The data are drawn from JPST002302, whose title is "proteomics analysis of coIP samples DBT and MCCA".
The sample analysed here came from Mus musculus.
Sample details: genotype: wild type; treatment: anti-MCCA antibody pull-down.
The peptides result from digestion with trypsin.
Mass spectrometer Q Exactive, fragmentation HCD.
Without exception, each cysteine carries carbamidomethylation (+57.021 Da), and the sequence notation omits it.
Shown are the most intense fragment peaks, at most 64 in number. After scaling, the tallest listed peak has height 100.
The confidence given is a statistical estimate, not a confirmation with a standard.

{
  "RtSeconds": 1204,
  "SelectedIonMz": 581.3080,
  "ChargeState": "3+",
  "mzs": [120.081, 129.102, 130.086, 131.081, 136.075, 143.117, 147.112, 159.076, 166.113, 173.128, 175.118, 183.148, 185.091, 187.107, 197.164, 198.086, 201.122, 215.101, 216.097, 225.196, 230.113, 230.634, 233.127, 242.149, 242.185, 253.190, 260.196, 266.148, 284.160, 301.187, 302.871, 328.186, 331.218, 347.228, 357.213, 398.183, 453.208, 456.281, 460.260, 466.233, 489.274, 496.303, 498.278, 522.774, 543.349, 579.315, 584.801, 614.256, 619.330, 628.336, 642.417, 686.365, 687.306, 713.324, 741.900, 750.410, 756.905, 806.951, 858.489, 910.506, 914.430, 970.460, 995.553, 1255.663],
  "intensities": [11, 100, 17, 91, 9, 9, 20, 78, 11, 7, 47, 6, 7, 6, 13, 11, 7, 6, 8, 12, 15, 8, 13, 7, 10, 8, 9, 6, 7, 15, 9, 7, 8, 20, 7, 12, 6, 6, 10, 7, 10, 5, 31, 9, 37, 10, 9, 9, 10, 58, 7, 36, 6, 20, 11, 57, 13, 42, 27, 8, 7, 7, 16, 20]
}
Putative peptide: SAASGIPYHSEVPVSLK
Probability: 99%
Could also be: none in contention
Elemental formula: C78H124N20O25
Theoretical neutral mass: 1740.9046 Da
Bond coverage: 10 of 16
Source protein: Spectrin beta chain, non-erythrocytic 1 (Sptbn1, Q62261)
Residues whose order the peaks leave open: S1-A2, S4-I6, P7-Y8, S10-E11, P13-V14
Peaks accounted for:
129.102,y(1)-H2O
131.081,a(2)
159.076,b(2)
628.336,y(11)^2+
543.349,y(5)
498.278,y(9)^2+
858.489,y(8)
147.112,y(1)
713.324,int(PYHSEV)
347.228,y(3)
1255.663,y(11)
130.086,y(1)-NH3
995.553,y(9)
230.113,b(3)
756.905,y(14)^2+
398.183,int(PYH)
198.086,int(ASG-H2O)
242.185,y(2)-H2O
619.330,y(11)-H2O^2+
489.274,y(9)-H2O^2+
136.075,imm. Y
260.196,y(2)
614.256,int(PYHSE)
216.097,int(ASG)
284.160,int(PVS)
201.122,int(SL)
642.417,y(6)
173.128,int(SL-CO)
187.107,int(VS)
266.148,int(PVS-H2O)
453.208,int(HSEV)